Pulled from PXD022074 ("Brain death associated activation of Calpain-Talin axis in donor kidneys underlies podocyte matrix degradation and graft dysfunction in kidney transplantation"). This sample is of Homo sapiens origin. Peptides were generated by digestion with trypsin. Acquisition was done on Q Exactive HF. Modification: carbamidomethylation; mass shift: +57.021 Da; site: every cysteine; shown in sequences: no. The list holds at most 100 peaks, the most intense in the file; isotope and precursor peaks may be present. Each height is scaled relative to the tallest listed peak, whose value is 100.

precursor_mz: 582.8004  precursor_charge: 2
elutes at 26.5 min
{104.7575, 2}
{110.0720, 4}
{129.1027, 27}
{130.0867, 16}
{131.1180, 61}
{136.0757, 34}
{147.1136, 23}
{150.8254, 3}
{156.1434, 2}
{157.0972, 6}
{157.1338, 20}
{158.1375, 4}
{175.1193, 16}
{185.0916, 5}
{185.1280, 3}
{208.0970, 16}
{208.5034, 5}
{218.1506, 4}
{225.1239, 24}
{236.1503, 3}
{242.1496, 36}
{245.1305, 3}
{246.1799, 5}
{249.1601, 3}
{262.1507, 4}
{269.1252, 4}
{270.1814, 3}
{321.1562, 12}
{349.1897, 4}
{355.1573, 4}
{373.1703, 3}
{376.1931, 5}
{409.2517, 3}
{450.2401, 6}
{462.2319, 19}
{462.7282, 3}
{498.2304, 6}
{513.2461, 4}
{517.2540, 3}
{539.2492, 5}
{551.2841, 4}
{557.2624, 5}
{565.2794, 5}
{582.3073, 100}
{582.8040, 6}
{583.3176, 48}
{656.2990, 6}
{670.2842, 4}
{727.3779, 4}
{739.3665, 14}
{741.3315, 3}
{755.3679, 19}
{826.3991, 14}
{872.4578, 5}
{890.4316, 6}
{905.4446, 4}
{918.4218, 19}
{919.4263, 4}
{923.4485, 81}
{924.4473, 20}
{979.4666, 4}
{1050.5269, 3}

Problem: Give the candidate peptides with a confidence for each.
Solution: LQPSSTTTMAK
Reliability: high

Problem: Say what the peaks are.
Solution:
147.1136 y1
218.1506 y2
349.1897 y3
450.2401 y4
551.2841 y5
739.3665 y7
826.3991 y8
923.4485 y9
462.2319 y9 2+
242.1496 b2
129.1027 y1-H2O
130.0867 y1-NH3
905.4446 y9-H2O
517.2540 y10-H2O 2+
225.1239 b2-NH3
582.8040 precursor 2+
157.0972 internal PS-CO
185.0916 internal PS
373.1703 internal PSST
924.4473 y9 isotope

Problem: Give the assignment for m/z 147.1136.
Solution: m/z 147.1136: y1, the last residue (K), charge 1+.

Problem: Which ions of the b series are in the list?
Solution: b2.